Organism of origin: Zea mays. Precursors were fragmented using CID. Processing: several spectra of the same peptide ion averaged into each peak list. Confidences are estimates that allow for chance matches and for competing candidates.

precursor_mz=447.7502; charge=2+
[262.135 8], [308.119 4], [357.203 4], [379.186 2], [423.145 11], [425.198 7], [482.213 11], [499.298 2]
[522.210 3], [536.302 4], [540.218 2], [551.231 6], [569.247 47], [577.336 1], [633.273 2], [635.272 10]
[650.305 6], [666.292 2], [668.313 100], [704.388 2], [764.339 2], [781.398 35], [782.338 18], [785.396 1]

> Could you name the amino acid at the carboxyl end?
Residue: lysine (K).

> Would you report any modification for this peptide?
None.

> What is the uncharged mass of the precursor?
The m/z less the proton mass (1.00728), all multiplied by 2, is 893.486 Da.

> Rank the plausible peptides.
IIVSGYDK, 99%

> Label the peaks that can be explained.
262.135 y2, 308.119 internal SGY, 357.203 internal IVSG, 423.145 internal SGYD, 425.198 y3, 482.213 y4, 551.231 y5-H2O, 569.247 y5, 650.305 y6-H2O, 668.313 y6, 781.398 y7